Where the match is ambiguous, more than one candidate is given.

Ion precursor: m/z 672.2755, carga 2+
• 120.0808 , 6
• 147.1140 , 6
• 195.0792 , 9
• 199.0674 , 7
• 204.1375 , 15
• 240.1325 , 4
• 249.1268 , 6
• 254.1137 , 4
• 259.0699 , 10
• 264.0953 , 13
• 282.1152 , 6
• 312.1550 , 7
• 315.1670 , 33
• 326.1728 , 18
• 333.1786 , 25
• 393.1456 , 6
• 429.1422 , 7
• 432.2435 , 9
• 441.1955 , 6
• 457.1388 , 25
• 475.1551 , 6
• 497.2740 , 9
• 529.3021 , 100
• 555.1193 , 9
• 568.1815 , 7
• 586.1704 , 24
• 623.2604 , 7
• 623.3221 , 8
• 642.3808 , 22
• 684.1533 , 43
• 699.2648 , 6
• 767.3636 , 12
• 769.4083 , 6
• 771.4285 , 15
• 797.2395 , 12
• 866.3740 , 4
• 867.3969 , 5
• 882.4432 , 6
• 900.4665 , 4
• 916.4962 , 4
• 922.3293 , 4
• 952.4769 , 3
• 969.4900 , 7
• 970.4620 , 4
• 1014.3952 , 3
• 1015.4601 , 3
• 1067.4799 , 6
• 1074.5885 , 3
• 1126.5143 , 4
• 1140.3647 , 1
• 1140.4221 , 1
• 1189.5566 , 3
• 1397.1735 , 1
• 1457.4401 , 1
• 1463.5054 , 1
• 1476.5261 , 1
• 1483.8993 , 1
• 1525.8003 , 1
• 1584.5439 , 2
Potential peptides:
* EM[Oxidation]S[Phospho]EELPVEGK, confident, 99%
PTMs: oxidation on M2 and phosphorylation on S3
Molecular formula: C52H87N12O25PS
Measured neutral mass: 1342.536 Da
Order not shown by the fragments: E1-M2
Assigned peaks:
* 147.11 = y1
* 204.14 = y2
* 259.07 = b2-18
* 315.17 = y3-18
* 326.17 = int PVE
* 333.18 = y3
* 432.24 = y4
* 475.16 = b4-98
* 529.30 = y5
* 555.12 = b4-18
* 642.38 = y6
* 684.15 = b5-18
* 771.43 = y7
* 797.24 = b6-18
* 882.44 = y8-18
* 900.47 = y8
* 969.49 = y9-98
* 1067.48 = y9
* 1140.42 = b9

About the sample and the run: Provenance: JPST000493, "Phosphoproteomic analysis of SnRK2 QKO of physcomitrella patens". Recorded for this sample: organism: Physcomitrella patens. The sample was digested using trypsin. For these measurements the instrument was TripleTOF 5600.